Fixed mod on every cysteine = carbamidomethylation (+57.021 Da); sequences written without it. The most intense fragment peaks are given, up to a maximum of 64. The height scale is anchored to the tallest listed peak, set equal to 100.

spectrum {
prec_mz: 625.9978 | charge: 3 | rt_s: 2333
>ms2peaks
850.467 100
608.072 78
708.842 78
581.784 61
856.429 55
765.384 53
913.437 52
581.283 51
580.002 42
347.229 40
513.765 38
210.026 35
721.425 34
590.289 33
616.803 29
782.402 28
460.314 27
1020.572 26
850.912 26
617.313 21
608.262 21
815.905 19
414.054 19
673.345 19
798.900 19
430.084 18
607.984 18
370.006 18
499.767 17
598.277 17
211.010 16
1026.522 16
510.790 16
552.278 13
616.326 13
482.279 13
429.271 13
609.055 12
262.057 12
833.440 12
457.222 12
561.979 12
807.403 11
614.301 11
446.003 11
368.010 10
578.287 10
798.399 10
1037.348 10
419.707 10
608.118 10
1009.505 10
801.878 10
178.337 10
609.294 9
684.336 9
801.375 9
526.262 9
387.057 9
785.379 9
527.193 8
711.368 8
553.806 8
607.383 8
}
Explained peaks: 347.229: y3, 460.314: y4, 482.279: y8++, 510.790: y9++, 552.278: b6-NH3, 607.383: y5, 684.336: b7, 711.368: y13++, 721.425: y6, 785.379: b8, 833.440: y7-NH3, 850.467: y7, 913.437: b10, 1009.505: b11-NH3, 1020.572: y9, 1026.522: b11
Leading candidate: IGGQVNDTAGIENFITVK - 99%
Chemical formula: C82H134N22O28 | Precursor error: -1.2 ppm | Share of listed intensity explained: 27% | Bond coverage: 10 of 17 | Protein match: Alkyl hydroperoxide reductase subunit F (ahpF, P66012) | Location: 238-255 | Precursor neutral mass: 1874.972 Da

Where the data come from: The biological material was derived from Staphylococcus aureus. Sample conditions: strain: USA300 JE2; material: cells; medium: tryptic soy agar with 100 mM MgCl2; time: 24 h growth; extract: streptavidin enrichment of probe-labelled proteins. Proteins were cut into peptides with trypsin. Instrument and fragmentation method: LTQ Orbitrap, CID.